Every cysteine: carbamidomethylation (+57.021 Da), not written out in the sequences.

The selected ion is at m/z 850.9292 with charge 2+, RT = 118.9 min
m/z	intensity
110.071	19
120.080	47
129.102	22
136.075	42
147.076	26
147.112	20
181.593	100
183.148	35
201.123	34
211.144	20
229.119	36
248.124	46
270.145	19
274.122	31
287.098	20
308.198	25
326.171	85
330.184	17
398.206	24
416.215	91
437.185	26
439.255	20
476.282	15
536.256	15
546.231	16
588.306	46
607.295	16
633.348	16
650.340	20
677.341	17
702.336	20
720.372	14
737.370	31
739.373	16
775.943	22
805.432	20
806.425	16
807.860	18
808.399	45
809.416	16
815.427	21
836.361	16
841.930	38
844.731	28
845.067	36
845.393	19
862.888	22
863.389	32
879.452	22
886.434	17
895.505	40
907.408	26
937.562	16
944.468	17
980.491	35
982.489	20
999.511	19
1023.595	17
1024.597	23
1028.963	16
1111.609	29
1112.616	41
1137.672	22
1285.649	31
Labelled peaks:
- 702.336: b6
- 739.373: y7-H2O
- 815.427: b7
- 841.930: p-H2O^2
- 886.434: y8
- 944.468: b8
- 982.489: y9-NH3
- 999.511: y9
- 1112.616: y10
Peptide matches:
1. AELQM[Oxidation]LLEEEIPGGR, 90%
PTMs: oxidation on M5
Theoretical neutral mass: 1699.8451 Da
Error: -0.7 ppm
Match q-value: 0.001
Organism: Homo sapiens
Probably mixed in: LCYVALDFEQEMATAASSSSLEK (3+), giving y1 147.112, b2 274.122, b3 437.185, b4 536.256, b6 720.372, y7 737.370, y8 808.399, y10 980.491

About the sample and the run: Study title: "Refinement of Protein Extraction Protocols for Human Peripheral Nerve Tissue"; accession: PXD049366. The origin of the sample is Homo sapiens. For digestion, trypsin was used. The mass spectrometer used was Orbitrap Eclipse, with HCD as the fragmentation method.